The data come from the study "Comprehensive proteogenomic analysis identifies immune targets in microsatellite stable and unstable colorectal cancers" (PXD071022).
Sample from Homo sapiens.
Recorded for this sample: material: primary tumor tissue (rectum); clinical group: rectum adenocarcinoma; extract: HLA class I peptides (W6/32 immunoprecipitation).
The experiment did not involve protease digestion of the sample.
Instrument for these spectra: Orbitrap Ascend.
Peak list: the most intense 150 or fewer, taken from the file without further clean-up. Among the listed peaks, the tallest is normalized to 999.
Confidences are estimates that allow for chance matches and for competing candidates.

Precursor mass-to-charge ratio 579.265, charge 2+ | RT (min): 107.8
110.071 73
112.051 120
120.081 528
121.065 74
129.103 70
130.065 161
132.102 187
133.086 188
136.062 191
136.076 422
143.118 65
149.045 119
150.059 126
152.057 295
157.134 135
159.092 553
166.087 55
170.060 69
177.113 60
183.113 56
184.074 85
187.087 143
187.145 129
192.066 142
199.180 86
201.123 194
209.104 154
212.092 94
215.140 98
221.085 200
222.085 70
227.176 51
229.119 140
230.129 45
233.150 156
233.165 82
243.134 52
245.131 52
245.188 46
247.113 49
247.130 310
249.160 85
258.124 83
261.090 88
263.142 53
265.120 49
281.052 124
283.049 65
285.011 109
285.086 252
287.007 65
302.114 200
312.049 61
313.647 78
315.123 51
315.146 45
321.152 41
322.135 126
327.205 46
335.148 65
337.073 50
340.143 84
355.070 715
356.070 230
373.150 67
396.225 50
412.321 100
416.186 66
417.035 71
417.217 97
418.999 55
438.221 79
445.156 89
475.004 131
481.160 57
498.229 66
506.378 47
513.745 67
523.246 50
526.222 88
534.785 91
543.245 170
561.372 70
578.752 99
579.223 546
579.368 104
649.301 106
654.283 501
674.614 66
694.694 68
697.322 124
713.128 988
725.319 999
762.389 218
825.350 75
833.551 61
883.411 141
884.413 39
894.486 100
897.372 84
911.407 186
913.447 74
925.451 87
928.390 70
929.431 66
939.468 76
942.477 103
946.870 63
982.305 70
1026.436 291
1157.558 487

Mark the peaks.
imm. H 110.071, y1 132.102, imm. W 159.092, b2 209.104, y2-H2O 229.119, y2 247.130, b3-H2O 322.135, b3 340.143, int(AWD) 373.150, a4 498.229, b4 526.222, b5 654.283, a6 697.322, b6 725.319, a7 883.411, a7 13C 884.413, b7 911.407, b8 1026.436

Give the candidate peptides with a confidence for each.
HAMWQAWDL (confidence 99%)

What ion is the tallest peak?
The signal at m/z 725.319 is annotated b6: the first 6 residues (HAMWQA), charge 1+.

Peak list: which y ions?
y1 and y2.